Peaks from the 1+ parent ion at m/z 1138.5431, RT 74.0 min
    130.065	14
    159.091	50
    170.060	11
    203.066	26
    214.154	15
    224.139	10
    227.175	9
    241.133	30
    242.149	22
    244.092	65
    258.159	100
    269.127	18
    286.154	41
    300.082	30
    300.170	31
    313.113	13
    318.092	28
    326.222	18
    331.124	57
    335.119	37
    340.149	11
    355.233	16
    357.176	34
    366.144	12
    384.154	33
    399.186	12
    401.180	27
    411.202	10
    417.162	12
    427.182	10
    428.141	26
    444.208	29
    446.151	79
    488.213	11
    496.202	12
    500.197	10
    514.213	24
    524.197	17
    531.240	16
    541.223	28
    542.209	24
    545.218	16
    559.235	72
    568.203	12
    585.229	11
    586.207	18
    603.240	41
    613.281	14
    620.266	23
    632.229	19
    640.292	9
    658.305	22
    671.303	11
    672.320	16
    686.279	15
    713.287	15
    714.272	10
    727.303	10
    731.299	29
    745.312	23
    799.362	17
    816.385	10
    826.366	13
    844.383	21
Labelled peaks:
m/z 286.154: b2 +WV
m/z 401.180: b3 +D
m/z 488.213: b4 +S
m/z 603.240: b5 +D
m/z 731.299: b6 +Q
m/z 844.383: b7 +L
m/z 585.229: b5-H2O
m/z 713.287: b6-H2O
m/z 714.272: b6-NH3
m/z 826.366: b7-H2O
m/z 258.159: a2
m/z 816.385: a7
m/z 300.082: internal DSD-H2O
m/z 313.113: internal SDQ-H2O
m/z 318.092: internal DSD
m/z 331.124: internal SDQ
m/z 355.233: internal QLL
m/z 357.176: internal DQL
m/z 417.162: internal VDSD
m/z 444.208: internal SDQL
m/z 446.151: internal DSDQ
m/z 159.091: immonium W
ID: WVDSDQLLY
Reliability: 0.99
Modified residues: none; Chemical formula: C53H75N11O17; Precursor error: +1.4 ppm; Source protein: Large ribosomal subunit protein mL37 (MRPL37, Q9BZE1); Organism: Homo sapiens; Measured neutral mass: 1137.536 Da; Order not shown by the fragments: W1-V2, L8-Y9

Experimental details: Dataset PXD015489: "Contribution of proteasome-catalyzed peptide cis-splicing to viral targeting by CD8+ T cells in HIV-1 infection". The sample is from Homo sapiens. No protease was added before measurement. Acquisition was done on Orbitrap Fusion Lumos.